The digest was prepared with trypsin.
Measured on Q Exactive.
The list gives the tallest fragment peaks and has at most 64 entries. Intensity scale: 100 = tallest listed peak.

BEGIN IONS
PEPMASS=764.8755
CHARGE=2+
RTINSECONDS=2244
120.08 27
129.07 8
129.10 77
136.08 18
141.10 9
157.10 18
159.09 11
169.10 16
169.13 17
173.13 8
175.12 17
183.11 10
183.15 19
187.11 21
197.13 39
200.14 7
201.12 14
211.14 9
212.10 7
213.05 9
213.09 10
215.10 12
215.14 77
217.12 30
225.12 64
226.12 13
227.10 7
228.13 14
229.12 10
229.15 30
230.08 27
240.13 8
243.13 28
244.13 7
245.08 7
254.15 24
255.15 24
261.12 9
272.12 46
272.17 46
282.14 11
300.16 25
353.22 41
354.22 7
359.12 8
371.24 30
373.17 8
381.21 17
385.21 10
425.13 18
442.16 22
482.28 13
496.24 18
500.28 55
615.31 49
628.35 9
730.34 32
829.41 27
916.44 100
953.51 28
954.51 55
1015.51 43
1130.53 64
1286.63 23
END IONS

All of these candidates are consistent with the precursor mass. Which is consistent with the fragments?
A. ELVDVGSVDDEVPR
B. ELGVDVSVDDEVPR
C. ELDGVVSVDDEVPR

Best fit: B

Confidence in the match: very strong, 99%
Peak labels:
mz,ion
916.44,y8
129.10,GV-CO internal
215.14,a2
1130.53,y10
225.12,b2-H2O
500.28,y4
615.31,y5
272.17,y2
272.12,GVD internal
1015.51,y9
197.13,VP internal
730.34,y6
371.24,y3
243.13,b2
829.41,y7
300.16,b3
255.15,y2-NH3
1286.63,y12
187.11,VS internal
496.24,b5-H2O
157.10,GV internal
175.12,y1
169.13,VP-CO internal
381.21,b4-H2O
169.10,VS-H2O internal
201.12,EV-CO internal
482.28,y4-H2O
215.10,VD internal
282.14,b3-H2O
229.12,EV internal
385.21,LGVD internal
245.08,DE internal
354.22,y3-NH3